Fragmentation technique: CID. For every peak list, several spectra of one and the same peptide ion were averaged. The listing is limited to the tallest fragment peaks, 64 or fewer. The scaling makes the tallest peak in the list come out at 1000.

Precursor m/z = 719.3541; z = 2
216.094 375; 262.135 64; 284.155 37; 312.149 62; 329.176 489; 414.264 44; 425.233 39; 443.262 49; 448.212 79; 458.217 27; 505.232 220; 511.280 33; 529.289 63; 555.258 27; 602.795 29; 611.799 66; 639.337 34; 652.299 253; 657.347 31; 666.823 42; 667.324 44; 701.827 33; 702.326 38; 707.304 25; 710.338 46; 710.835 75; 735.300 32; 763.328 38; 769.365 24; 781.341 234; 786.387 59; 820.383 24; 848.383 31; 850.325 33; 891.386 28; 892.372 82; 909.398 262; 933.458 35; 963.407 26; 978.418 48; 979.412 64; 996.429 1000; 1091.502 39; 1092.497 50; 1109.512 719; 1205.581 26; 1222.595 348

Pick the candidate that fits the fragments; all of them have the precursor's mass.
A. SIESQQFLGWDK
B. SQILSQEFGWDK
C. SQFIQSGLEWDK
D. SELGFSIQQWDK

Candidate B, SQILSQEFGWDK. Matched b and y ions by option: 5 for A, 17 for B, 5 for C and 2 for D.

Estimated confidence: 0.99
Identified fragments: 216.094: b2, 262.135: y2, 312.149: b3-NH3, 329.176: b3, 425.233: b4-NH3, 448.212: y3, 458.217: internal LSQE, 505.232: y4, 511.280: b5-H2O, 529.289: b5, 555.258: y9 2+, 602.795: y10-H2O 2+, 611.799: y10 2+, 639.337: b6-H2O, 652.299: y5, 657.347: b6, 666.823: y11-H2O 2+, 667.324: y11-H2O 2+ isotope, 710.338: parent-H2O 2+, 710.835: parent-NH3 2+, 763.328: y6-H2O, 769.365: b7-NH3, 781.341: y6, 786.387: b7, 891.386: y7-H2O, 892.372: y7-NH3, 909.398: y7, 933.458: b8, 978.418: y8-H2O, 996.429: y8, 1091.502: y9-H2O, 1092.497: y9-H2O isotope, 1109.512: y9, 1222.595: y10